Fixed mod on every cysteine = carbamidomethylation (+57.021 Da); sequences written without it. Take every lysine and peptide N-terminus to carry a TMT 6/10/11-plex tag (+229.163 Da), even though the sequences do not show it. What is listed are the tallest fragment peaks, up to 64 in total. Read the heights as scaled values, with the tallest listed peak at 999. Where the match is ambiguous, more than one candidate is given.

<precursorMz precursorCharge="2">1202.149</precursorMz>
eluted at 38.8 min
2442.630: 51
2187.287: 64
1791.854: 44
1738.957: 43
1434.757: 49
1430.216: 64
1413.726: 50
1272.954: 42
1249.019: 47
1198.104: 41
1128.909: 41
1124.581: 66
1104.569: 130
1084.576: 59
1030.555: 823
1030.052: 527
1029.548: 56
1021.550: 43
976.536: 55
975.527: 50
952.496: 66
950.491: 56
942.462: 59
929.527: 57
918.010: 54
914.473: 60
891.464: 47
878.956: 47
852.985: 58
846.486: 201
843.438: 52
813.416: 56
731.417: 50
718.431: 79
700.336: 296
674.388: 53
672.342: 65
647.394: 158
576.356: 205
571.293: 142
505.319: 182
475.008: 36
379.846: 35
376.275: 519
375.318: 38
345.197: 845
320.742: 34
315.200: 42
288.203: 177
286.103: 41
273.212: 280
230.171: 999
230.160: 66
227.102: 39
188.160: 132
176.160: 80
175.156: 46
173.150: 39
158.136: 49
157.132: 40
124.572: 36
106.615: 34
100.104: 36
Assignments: int. PE at 227.10, whole tag at 230.17, b1 at 345.20, y1 at 376.28, y2 at 505.32, b3 at 571.29, y3 at 576.36, y4 at 647.39, a4 at 672.34, b4 at 700.34, y5 at 718.43, y9 2+ at 731.42, b5 at 813.42, b10 2+ at 843.44, y6 at 846.49, b11 2+ at 878.96, b12 2+ at 914.47, b6 at 942.46, y7 at 975.53, y7 isotope at 976.54, y14 2+ at 1030.05, y14 2+ isotope at 1030.56, y8 at 1104.57
Candidate: DPEEIEKEEQAAAEK
Posterior probability: 99%
Other contenders: none
Modified residues: only the fixed ones
Elemental formula: C95[13C]12H174N21[15N]3O37
Theoretical neutral mass: 2402.2785 Da
Protein match: Small ribosomal subunit protein uS2 (Rpsa, P14206)
Residues: 206-220
Observed mass: 2402.283 Da
Residues whose order the peaks leave open: P2-E3

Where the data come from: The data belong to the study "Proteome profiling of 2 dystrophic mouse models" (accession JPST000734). Species: Mus musculus. Sample details: strain: C57BL/6 background; material: tibialis anterior muscle; health: mixed: healthy and Duchenne muscular dystrophy models; multiplexed genotypes: wild type, mdx, mdx52 (3 mice each); fraction: IEF fraction 21. Proteins were proteolysed with trypsin. Peptides were fragmented with HCD and the spectra were recorded on Q Exactive.